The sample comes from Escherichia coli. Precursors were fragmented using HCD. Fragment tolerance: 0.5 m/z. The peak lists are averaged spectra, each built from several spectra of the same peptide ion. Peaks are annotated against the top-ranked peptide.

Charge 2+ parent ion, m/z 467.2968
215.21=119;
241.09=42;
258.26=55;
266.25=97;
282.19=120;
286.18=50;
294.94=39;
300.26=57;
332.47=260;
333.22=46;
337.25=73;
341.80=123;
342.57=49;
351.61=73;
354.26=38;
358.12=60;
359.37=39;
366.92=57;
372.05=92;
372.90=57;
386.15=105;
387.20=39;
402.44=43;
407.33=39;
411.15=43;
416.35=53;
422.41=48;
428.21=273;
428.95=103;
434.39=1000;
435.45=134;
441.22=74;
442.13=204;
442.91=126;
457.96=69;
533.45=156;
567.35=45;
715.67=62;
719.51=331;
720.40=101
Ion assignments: y2 = 266.25, y3 = 337.25, y4 = 434.39, y5 = 533.45, y6 = 719.51, b2 = 215.21, y4-18 = 416.35, y4 isotope = 435.45, y6 isotope = 720.40
Call: TLWVPAL[Label:13C(6)]K
Est. probability: 0.99
Competing matches: none close
Modified residues: a heavy SILAC label on L7; Elemental formula: C40[13C]6H74N10O10; Backbone bonds with an ion: 5 of 7; From protein: 6-phosphogluconolactonase (pgl, P52697); Protein's organism: Escherichia coli; Residues the ladder does not order: T1-L2, L7-K8